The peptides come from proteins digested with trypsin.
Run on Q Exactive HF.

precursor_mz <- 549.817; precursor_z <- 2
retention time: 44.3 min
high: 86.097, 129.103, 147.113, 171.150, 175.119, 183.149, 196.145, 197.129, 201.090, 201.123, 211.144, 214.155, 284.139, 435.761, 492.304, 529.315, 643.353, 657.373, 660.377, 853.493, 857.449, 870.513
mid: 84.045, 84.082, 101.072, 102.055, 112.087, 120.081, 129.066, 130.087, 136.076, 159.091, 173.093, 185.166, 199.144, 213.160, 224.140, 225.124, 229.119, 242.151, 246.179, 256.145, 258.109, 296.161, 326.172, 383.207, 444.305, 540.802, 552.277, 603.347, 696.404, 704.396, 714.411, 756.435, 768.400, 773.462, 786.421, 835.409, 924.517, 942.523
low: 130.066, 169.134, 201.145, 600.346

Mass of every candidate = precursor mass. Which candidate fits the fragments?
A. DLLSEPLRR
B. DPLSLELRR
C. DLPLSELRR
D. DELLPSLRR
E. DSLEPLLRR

DLPLSELRR (C). Matches (b and y ions) = 8 for A, 7 for B, 10 for C, 5 for D and 5 for E.

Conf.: secure, 99%
Annotation: 84.045 immonium E-H2O, 86.097 immonium L/I, 102.055 immonium E, 112.087 immonium R-NH3, 175.119 y1, 201.123 a2, 229.119 b2, 326.172 b3, 435.761 y7²⁺, 444.305 y3, 492.304 y8²⁺, 643.353 y5-NH3, 660.377 y5, 696.404 int(PLSELR), 756.435 y6-NH3, 773.462 y6, 853.493 y7-NH3, 870.513 y7, 924.517 b8
Probably mixed in: QIAEGAPWVK, 2+, precursor 549.80. Ions: 147.113 y1, 242.151 b2, 246.179 y2, 529.315 y4, 600.346 y5, 657.373 y6, 857.449 y8